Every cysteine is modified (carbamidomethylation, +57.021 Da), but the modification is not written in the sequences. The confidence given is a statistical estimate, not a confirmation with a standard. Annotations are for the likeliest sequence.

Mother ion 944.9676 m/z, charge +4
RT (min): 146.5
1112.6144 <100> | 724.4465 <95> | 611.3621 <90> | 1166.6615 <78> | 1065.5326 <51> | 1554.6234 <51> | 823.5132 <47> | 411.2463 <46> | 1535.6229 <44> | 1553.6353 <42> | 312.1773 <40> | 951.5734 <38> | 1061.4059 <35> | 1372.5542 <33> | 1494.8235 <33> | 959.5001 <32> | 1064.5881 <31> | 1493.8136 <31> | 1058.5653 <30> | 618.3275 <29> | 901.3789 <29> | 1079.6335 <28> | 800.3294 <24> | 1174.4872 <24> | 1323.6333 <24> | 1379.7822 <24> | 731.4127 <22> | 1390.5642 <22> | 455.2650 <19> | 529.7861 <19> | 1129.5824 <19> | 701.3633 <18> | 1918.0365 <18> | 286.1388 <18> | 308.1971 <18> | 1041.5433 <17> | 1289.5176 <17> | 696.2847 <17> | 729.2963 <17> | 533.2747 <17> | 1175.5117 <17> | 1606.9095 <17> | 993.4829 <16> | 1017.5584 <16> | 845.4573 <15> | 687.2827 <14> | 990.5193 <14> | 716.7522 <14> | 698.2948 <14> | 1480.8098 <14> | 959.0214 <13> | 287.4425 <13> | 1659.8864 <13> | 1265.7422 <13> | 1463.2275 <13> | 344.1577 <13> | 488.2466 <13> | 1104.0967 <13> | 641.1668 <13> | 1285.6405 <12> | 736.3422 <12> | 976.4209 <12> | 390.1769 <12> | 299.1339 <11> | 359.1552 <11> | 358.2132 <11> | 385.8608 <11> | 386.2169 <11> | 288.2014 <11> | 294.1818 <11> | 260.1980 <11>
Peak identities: 312.1773 (y2) | 411.2463 (y3) | 611.3621 (y5) | 724.4465 (y6) | 823.5132 (y7) | 951.5734 (y8) | 1079.6335 (y9) | 1166.6615 (y10) | 1265.7422 (y11) | 1379.7822 (y12) | 1493.8136 (y13) | 1606.9095 (y14) | 959.0214 (y16^2+) | 1112.6144 (y19^2+) | 959.5001 (y24^3+) | 729.2963 (b6) | 800.3294 (b7) | 901.3789 (b8) | 1061.4059 (b9) | 1174.4872 (b10) | 1289.5176 (b11) | 1390.5642 (b12) | 1553.6353 (b13) | 1104.0967 (y19-NH3^2+) | 1372.5542 (b12-H2O) | 687.2827 (b12-NH3^2+) | 1535.6229 (b13-H2O) | 308.1971 (internal PPI) | 344.1577 (internal SQQ) | 358.2132 (internal PIF) | 390.1769 (internal NQF) | 455.2650 (internal PPIF) | 618.3275 (internal PPIFY) | 731.4127 (internal PPIFYL) | 1494.8235 (y13 M+1)
Putative peptide: DSNQFHATCLDTYPPIFYLNNVSQQVISLVHR
Match probability: 99%
Runners-up: none in contention
PTMs: only the fixed ones
Molecular formula: C169H254N46O51S
Calculated mass: 3775.8417 Da
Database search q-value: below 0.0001
Protein: Diphosphomevalonate decarboxylase (mvda, A0A8P4KAE7)
Organism: Dicentrarchus labrax
Measured neutral mass: 3775.841 Da
Residues the ladder does not order: D1-H6, P14-I16, F17-Y18, S28-L29, H31-R32

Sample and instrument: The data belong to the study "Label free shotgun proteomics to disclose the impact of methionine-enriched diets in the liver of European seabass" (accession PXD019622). Organism(s): Dicentrarchus labrax. Sample details: material: liver; time: 85 days of feeding. The proteins had been digested by trypsin. The mass spectrometer was Q Exactive.